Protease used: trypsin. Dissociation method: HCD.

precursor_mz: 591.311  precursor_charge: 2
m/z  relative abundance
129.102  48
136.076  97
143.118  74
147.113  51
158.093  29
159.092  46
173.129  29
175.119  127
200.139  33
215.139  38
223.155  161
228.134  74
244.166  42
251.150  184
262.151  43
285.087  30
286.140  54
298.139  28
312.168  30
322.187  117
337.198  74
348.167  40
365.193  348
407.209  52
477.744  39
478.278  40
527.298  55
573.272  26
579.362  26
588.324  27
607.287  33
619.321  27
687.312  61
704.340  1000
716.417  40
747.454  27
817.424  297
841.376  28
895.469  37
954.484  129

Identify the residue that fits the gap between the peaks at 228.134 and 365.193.
It works out to 137.059, which fits histidine (H) (residue mass 137.059).

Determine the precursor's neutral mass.
Multiplying (m/z − 1.00728) by 2 gives a neutral mass of 1180.607 Da.

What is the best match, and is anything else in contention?
1. (+43.01)-AIHLPAETMR (99%)

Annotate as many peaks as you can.
158.093 (y(1)-NH3), 175.119 (y(1)), 200.139 (a(2)), 223.155 (internal IH-CO), 228.134 (b(2)), 251.150 (internal IH), 298.139 (internal PAE), 337.198 (a(3)), 365.193 (b(3)), 407.209 (y(3)), 477.744 (y(8)++), 478.278 (b(4)), 607.287 (y(5)), 687.312 (y(6)-NH3), 704.340 (y(6)), 817.424 (y(7)), 954.484 (y(8))

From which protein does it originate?
Ubiquitin carboxyl-terminal hydrolase 47 (USP47, Q96K76), residues 752 to 761.

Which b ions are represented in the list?
b2, b3 and b4.

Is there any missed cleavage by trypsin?
No.

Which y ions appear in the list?
y1, y3, y5, y6, y7 and y8.